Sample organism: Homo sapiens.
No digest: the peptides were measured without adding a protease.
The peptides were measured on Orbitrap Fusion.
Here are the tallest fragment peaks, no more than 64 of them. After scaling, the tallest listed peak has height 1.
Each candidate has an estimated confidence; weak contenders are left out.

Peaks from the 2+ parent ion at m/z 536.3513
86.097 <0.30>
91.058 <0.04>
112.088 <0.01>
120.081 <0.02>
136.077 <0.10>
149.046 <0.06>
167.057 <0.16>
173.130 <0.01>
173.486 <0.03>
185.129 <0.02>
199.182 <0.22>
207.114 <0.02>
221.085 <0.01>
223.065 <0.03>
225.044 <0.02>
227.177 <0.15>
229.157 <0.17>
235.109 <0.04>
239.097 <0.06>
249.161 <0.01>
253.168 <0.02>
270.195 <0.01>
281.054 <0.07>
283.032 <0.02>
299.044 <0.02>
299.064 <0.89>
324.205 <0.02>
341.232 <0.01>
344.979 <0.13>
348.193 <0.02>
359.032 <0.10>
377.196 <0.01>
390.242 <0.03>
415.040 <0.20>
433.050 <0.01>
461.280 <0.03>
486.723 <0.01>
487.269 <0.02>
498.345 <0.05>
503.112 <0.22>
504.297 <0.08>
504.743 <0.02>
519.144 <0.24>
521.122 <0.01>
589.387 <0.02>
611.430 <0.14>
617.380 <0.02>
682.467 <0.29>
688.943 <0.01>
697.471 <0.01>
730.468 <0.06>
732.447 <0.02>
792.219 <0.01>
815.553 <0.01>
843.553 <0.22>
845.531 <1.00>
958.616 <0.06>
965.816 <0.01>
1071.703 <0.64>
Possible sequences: {"LLYALRIPL": "almost certain"}
Calculated mass: 1070.6852 Da; Precursor error: +2.7 ppm; Intensity explained: 59%; Bonds covered: 7 of 8; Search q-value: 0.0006; Measured neutral mass: 1070.688 Da; Order not fixed by the main ion series: P8-L9
Annotation: 229.157 (y2) | 498.345 (y4) | 611.430 (y5) | 682.467 (y6) | 845.531 (y7) | 958.616 (y8) | 227.177 (b2) | 390.242 (b3) | 461.280 (b4) | 730.468 (b6) | 843.553 (b7) | 199.182 (a2) | 815.553 (a7) | 1071.703 (parent) | 185.129 (internal-AL) | 207.114 (internal-YA-CO) | 235.109 (internal-YA) | 270.195 (internal-LR) | 341.232 (internal-ALR) | 348.193 (internal-LYA) | 504.297 (internal-YALR) | 86.097 (L/I immonium) | 112.088 (R-NH3 immonium) | 136.077 (Y immonium)